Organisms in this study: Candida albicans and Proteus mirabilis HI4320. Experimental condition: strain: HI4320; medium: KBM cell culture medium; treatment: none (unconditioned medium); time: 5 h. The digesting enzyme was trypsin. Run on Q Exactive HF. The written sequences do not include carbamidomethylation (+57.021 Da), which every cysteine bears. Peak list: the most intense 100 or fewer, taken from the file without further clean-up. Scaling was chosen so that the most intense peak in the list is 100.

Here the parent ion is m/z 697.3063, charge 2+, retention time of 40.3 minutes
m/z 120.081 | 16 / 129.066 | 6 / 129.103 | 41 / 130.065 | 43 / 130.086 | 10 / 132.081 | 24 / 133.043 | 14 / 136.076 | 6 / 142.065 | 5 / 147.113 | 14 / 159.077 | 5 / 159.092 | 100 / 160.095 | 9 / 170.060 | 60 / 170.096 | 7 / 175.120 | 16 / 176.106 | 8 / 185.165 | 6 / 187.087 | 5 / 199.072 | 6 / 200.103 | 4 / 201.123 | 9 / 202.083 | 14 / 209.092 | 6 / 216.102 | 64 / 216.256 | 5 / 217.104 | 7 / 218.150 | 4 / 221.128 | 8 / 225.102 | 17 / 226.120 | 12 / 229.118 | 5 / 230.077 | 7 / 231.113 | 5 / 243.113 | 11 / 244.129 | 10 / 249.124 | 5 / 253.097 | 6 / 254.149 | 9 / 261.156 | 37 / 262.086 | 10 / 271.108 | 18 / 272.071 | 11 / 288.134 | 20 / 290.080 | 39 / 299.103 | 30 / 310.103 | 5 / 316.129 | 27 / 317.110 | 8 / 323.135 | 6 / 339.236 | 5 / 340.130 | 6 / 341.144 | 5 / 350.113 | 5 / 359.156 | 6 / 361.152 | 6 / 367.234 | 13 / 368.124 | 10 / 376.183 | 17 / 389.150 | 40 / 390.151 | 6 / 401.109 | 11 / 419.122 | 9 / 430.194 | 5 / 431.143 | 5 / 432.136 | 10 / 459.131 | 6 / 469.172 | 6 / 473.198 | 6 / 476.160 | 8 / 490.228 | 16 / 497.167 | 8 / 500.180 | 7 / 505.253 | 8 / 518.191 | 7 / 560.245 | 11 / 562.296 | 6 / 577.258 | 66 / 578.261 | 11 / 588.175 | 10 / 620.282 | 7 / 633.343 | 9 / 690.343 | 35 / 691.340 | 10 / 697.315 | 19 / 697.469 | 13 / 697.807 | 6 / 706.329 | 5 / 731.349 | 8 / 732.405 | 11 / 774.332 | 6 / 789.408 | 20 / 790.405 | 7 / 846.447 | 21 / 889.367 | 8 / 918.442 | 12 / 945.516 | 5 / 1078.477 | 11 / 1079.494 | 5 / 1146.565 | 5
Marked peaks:
* 147.113 = y1 +K
* 261.156 = y2 +N
* 376.183 = y3 +D
* 490.228 = y4 +N
* 577.258 = y5 +S
* 690.343 = y6 +I
* 789.408 = y7 +V
* 1078.477 = y9 +CE
* 316.129 = b2 +WE
* 476.160 = b3 +C
* 129.103 = y1-18
* 130.086 = y1-17
* 244.129 = y2-17
* 359.156 = y3-17
* 473.198 = y4-17
* 288.134 = a2
* 317.110 = int SND
* 389.150 = int CEV
* 419.122 = int ECE
* 430.194 = int ISND
* 518.191 = int ECEV
* 133.043 = Imm-C(cam)
* 159.092 = Imm-W
* 160.095 = Imm-W iso1
* 390.151 = int CEV iso1
* 578.261 = y5 iso1
* 691.340 = y6 iso1
* 790.405 = y7 iso1
Proposed peptides:
- WECEVISNDNK (prob. 99%)
PTMs: only the fixed ones | Elemental formula: C58H88N16O22S | Mass error: +0.0 ppm | Explained intensity: 41% | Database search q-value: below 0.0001 | Protein: Na(+)-translocating NADH-quinone reductase subunit F (nqrF, B4EUT9)